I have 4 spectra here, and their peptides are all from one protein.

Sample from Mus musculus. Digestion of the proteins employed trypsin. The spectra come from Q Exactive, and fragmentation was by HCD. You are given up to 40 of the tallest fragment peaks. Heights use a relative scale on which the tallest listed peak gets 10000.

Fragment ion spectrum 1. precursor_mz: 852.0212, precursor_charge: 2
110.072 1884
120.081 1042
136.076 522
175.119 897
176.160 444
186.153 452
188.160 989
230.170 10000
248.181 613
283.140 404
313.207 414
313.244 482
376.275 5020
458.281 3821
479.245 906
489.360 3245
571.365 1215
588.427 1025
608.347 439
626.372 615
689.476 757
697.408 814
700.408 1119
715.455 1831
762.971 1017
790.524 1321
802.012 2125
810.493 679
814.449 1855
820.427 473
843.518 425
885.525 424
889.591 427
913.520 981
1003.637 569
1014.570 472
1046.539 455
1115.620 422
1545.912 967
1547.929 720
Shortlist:
#1 (+229.16)-K(+100.02)IENVTTVLK(+229.16) (prob. 0.90)
Assignments:
376.275	y1
489.360	y2
588.427	y3
689.476	y4
790.524	y5
889.591	y6
1003.637	y7
458.281	b1
571.365	b2
700.408	b3
814.449	b4
913.520	b5
1014.570	b6
1115.620	b7
885.525	a5
230.170	tag ion

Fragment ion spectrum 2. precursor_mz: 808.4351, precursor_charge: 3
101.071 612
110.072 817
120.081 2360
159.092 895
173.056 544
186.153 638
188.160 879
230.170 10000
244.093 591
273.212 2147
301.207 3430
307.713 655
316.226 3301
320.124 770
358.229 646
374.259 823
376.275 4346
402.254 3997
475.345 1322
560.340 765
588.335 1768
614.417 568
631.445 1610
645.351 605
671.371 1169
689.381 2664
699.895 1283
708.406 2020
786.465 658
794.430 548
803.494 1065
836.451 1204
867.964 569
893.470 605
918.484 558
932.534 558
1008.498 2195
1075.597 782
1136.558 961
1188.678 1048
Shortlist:
#1 (+229.16)-ATWTFGDQVLE(+14.02)EGDRVK(+229.16) (prob. 0.85)
#2 none of these (prob. 0.15)
Assignments:
376.275	y1
475.345	y2
631.445	y3
316.226	y3++
803.494	y5
932.534	y6
1075.597	y7
1188.678	y8
708.406	y10++
794.430	y12++
867.964	y13++
918.484	y14++
301.207	b1
402.254	b2
588.335	b3
689.381	b4
836.451	b5
893.470	b6
1008.498	b7
1136.558	b8
614.417	y3-NH3
307.713	y3-NH3++
786.465	y5-NH3
699.895	y10-NH3++
671.371	b4-H2O
273.212	a1
374.259	a2
560.340	a3
173.056	internal GD
244.093	internal DQ
320.124	internal FGD
101.071	immonium Q
120.081	immonium F
159.092	immonium W
230.170	tag ion

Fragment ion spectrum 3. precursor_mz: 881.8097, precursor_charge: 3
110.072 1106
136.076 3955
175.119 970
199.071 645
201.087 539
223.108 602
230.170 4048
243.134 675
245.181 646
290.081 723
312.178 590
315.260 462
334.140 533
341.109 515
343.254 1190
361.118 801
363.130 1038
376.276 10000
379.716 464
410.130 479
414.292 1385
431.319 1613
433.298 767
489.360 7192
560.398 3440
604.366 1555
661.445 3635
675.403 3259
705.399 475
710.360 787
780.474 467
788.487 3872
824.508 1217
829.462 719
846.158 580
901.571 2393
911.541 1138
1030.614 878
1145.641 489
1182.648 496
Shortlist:
#1 (+229.16)-LAW(+3.99)ALIEDNC(+57.02)EALSYTAIK(+229.16) (prob. 0.90)
Assignments:
376.276	y1
489.360	y2
245.181	y2++
560.398	y3
661.445	y4
824.508	y5
911.541	y6
343.254	b1
414.292	b2
604.366	b3
675.403	b4
788.487	b5
901.571	b6
1030.614	b7
1145.641	b8
315.260	a1
201.087	internal EA
243.134	internal IE
290.081	internal C(+57.02)E
361.118	internal C(+57.02)EA
136.076	immonium Y
230.170	tag ion

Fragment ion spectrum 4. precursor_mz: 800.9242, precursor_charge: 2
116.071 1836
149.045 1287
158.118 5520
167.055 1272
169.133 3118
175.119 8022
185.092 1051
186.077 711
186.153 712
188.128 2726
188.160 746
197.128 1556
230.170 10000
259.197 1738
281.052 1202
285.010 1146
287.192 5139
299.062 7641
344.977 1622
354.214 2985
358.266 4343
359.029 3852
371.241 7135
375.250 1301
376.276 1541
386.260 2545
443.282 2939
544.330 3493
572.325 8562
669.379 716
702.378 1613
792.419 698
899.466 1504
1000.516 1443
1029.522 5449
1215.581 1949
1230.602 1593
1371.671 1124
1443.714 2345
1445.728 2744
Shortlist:
#1 (+229.16)-GVGEPTETTEPVR (prob. 0.99)
Assignments:
175.119	y1
371.241	y3
702.378	y6
1029.522	y9
1215.581	y11
287.192	b1
386.260	b2
443.282	b3
572.325	b4
669.379	b5
899.466	b7
1000.516	b8
1230.602	b10
354.214	y3-NH3
259.197	a1
358.266	a2
544.330	a4
169.133	internal PV-CO
197.128	internal PV
230.170	tag ion

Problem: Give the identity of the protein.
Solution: Titin (Ttn, A2ASS6).